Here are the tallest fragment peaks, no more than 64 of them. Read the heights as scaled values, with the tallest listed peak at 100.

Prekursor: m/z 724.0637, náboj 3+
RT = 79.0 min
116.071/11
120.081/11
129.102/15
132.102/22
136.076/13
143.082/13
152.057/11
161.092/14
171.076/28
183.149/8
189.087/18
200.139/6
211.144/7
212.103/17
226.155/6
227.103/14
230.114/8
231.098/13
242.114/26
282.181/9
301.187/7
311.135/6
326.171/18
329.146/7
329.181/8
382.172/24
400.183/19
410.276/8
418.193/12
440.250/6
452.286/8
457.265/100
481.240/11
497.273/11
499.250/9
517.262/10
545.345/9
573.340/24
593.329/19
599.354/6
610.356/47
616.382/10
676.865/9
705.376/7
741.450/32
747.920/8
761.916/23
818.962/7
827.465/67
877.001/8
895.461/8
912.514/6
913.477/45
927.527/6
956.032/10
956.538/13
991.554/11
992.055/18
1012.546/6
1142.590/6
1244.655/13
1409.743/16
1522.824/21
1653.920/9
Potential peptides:
#1 STASAVPLAKTDTWPKDVGIL (99%)
Modified residues: none; Theoretical neutral mass: 2169.1681 Da; Mass error: +0.5 ppm; Bonds covered: 9 of 20; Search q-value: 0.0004; Protein: Hydroxymethylglutaryl-CoA synthase, mitochondrial (HMGCS2, P54868); Protein's organism: Homo sapiens; Precursor neutral mass: 2169.169 Da
Fragment matches: 132.102 [y1], 741.450 [y7], 927.527 [y8], 1244.655 [y11], 1653.920 [y15], 827.465 [y15++], 877.001 [y16++], 912.514 [y17++], 956.032 [y18++], 991.554 [y19++], 189.087 [b2], 418.193 [b5], 517.262 [b6], 171.076 [b2-H2O], 242.114 [b3-H2O], 329.146 [b4-H2O], 400.183 [b5-H2O], 499.250 [b6-H2O], 161.092 [a2], 212.103 [int(ASA-H2O)], 230.114 [int(ASA)], 282.181 [int(PLA)], 301.187 [int(AKT)], 329.181 [int(ASAV)], 410.276 [int(PLAK)], 440.250 [int(PKDV)], 497.273 [int(PKDVG)], 610.356 [int(PKDVGI)], 956.538 [y18++ isotope], 992.055 [y19++ isotope]

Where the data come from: Species of origin: Homo sapiens. Experimental condition: extract: HLA-I bound peptides (immunoprecipitation). No protease digestion was performed before the peptides were measured. The fragmentation method was HCD, and the measurements were made on Orbitrap Fusion Lumos.